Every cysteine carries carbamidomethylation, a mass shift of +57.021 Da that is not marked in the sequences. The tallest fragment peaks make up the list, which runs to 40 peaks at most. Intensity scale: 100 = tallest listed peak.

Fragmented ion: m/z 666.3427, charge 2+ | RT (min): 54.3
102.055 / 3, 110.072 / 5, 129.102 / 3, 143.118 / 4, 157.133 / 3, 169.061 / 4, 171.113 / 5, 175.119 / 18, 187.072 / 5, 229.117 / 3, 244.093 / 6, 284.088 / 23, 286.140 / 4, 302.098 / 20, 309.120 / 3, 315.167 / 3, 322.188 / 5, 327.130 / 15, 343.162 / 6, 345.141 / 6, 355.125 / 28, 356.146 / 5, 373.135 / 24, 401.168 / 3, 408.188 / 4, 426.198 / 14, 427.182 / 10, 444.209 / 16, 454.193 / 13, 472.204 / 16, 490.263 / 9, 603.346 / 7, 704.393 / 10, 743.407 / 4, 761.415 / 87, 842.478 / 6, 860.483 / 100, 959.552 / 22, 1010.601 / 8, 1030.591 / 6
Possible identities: {"EGDAVVGTLTVDR": "99%"}
Calculated monoisotopic mass: 1330.6729 Da
Mass error: -1.5 ppm
Backbone bonds with an ion: 9 of 12
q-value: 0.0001
Order not shown by the fragments: E1-G2, T10-D12
Fragment matches:
- 102.06: a(1)
- 143.12: internal AV-CO
- 169.06: b(2)-H2O
- 171.11: internal AV
- 175.12: y(1)
- 187.07: b(2)
- 244.09: internal GDA
- 284.09: b(3)-H2O
- 286.14: internal DAV
- 302.10: b(3)
- 343.16: internal GDAV
- 345.14: a(4)
- 355.13: b(4)-H2O
- 373.14: b(4)
- 444.21: a(5)
- 454.19: b(5)-H2O
- 472.20: b(5)
- 490.26: y(4)
- 603.35: y(5)
- 704.39: y(6)
- 743.41: y(7)-H2O
- 761.42: y(7)
- 842.48: y(8)-H2O
- 860.48: y(8)
- 959.55: y(9)
- 1030.59: y(10)

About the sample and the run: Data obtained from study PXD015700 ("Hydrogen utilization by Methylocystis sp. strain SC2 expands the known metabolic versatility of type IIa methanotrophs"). Organism of origin: Methylocystis hydrogenophila. Experimental condition: strain: SC2; material: cells. Protease used: trypsin. Note that the instrument was Q Exactive.